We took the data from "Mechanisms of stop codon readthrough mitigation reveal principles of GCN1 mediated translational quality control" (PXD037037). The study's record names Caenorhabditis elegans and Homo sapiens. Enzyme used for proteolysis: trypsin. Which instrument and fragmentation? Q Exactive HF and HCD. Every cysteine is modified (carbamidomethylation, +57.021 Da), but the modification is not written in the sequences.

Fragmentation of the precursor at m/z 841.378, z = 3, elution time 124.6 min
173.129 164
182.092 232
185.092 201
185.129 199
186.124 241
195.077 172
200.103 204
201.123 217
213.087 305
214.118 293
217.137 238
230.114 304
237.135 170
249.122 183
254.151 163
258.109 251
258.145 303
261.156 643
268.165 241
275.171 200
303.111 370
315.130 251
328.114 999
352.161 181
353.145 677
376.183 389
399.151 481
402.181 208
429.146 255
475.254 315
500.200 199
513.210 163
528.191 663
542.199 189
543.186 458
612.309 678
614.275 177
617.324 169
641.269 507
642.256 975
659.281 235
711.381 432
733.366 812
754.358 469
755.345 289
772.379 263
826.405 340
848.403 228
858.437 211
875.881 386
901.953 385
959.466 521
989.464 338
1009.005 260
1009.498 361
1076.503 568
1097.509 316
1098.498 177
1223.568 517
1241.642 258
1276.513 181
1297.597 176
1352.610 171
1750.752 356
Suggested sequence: QEGMNVIPDDAEFSYDVHVDNK (confident, 99%)
Mods: none
Formula: C108H160N28O40S
Calculated monoisotopic mass: 2521.1067 Da
Matched intensity: 63%
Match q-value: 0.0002
Protein: Mitochondrial Ribosomal Protein, Large (mrpl-20, Q9NAG2)
Neutral mass: 2521.112 Da
Order not shown by the fragments: Q1-E2, M4-V6, P8-A11, N21-K22
Identified fragments:
173.129 164 n/a
182.092 232 n/a
185.092 201 internal-PD-28
185.129 199 n/a
186.124 241 internal-NV-28
195.077 172 n/a
200.103 204 n/a
201.123 217 n/a
213.087 305 internal-PD
214.118 293 internal-NV
217.137 238 n/a
230.114 304 a2
237.135 170 internal-VH
249.122 183 n/a
254.151 163 n/a
258.109 251 b2
258.145 303 n/a
261.156 643 y2
268.165 241 n/a
275.171 200 n/a
303.111 370 internal-GMN
315.130 251 b3
328.114 999 internal-PDD
352.161 181 internal-DVH
353.145 677 n/a
376.183 389 y3
399.151 481 internal-PDDA
402.181 208 internal-GMNV
429.146 255 b4-17
475.254 315 y4
500.200 199 n/a
513.210 163 n/a
528.191 663 internal-PDDAE
542.199 189 b5-18
543.186 458 b5-17
612.309 678 y5
614.275 177 n/a
617.324 169 n/a
641.269 507 b6-18
642.256 975 b6-17
659.281 235 b6
711.381 432 y6
733.366 812 n/a
754.358 469 b7-18
755.345 289 b7-17
772.379 263 n/a
826.405 340 y7
848.403 228 n/a
858.437 211 n/a
875.881 386 y15^2+
901.953 385 n/a
959.466 521 n/a
989.464 338 y8
1009.005 260 n/a
1009.498 361 n/a
1076.503 568 y9
1097.509 316 n/a
1098.498 177 n/a
1223.568 517 y10
1241.642 258 n/a
1276.513 181 n/a
1297.597 176 n/a
1352.610 171 y11
1750.752 356 y15